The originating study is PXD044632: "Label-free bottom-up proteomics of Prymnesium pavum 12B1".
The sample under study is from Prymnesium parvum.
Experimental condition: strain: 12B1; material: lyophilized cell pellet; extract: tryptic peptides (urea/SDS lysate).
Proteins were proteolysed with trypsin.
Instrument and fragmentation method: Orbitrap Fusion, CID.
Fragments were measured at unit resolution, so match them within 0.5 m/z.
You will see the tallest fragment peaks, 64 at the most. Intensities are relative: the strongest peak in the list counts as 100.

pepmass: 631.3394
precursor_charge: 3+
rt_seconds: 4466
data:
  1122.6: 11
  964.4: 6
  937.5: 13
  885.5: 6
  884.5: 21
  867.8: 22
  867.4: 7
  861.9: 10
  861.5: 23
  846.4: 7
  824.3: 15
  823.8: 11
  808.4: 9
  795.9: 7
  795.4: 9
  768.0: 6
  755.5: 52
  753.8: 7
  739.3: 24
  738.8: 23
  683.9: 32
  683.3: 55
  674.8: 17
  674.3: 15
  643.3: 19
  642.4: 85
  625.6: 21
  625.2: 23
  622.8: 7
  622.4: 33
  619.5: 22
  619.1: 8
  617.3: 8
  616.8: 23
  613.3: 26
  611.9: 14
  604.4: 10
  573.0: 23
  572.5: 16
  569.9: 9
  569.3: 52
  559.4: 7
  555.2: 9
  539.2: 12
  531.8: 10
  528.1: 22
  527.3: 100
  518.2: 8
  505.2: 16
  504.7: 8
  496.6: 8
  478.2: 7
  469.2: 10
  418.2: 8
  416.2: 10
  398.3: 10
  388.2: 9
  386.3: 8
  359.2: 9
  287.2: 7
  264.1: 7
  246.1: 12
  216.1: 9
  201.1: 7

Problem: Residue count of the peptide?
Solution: 18 residues.

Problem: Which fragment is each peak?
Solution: {"y2": 246.1, "y3": 359.2, "y5": 527.3, "y5(2+)": 264.1, "y6": 642.4, "y7": 755.5, "y8": 884.5, "y9(2+)": 478.2, "y14(2+)": 753.8, "y16(2+)": 861.5, "b4": 386.3, "b8": 808.4, "b9": 937.5, "b10(2+)": 505.2, "b11(2+)": 569.3, "b13(2+)": 683.3, "b16(2+)": 824.3, "y8-NH3": 867.4, "b9(2+) or y9-H2O(2+)": 469.2, "y5 13C": 528.1, "y6 13C": 643.3, "y8 13C": 885.5}

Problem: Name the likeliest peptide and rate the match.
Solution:
* VASKPPEVEAELDPALAR	very high

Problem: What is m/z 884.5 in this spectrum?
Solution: The ion y8 accounts for m/z 884.5: the last 8 residues (ELDPALAR), charge 1+.

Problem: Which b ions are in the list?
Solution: b4, b8, b9, b10, b11, b13 and b16.

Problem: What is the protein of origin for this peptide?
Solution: CCR4-NOT transcription complex subunit 1 (AB1Y20_001101, A0AB34KCL7), residues 2086 to 2103.